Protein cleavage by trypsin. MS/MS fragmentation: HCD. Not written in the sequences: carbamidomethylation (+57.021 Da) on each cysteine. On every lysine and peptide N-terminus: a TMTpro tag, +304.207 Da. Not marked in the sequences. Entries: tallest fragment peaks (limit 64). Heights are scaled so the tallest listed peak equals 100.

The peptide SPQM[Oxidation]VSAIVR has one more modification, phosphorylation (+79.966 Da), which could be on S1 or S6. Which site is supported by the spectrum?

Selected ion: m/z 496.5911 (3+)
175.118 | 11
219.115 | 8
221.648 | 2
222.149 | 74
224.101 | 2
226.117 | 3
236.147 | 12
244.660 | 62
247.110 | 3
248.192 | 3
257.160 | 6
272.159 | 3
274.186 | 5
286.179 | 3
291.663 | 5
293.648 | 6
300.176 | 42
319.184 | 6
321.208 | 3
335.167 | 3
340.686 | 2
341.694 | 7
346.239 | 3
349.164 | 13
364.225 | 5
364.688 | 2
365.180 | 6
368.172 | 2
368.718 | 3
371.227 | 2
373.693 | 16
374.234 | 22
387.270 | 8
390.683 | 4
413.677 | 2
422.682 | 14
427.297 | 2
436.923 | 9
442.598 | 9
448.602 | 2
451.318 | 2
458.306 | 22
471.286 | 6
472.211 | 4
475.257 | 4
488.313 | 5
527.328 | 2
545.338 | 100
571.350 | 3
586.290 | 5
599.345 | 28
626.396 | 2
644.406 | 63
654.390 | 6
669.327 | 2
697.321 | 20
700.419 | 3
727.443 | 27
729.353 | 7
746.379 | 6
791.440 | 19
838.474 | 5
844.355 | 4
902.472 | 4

S1 fits y5 at 545.338, y6 at 644.406 and b3 at 697.321; the alternative, S6, fails to. S1 bears the modification, and the peptide is S[Phospho]PQM[Oxidation]VSAIVR.

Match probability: 0.99
Peak labels:
  545.34 y5
  644.41 y6
  599.35 b3-H3PO4
  727.44 y7-CH4SO
  458.31 y4
  697.32 b3
  791.44 y7
  175.12 y1
  387.27 y3
  219.12 int M[Oxidation]V-CO
  746.38 b4-H3PO4
  471.29 b2-H3PO4
  257.16 y2-NH3
  274.19 y2
  475.26 parent-CH4SO+++
  844.36 b4
  472.21 b1
  902.47 y8-NH3
  272.16 int SAI
  247.11 int M[Oxidation]V
  226.12 int PQ
  371.23 int VSAI
  669.33 a3
  626.40 y6-H2O
  527.33 y5-H2O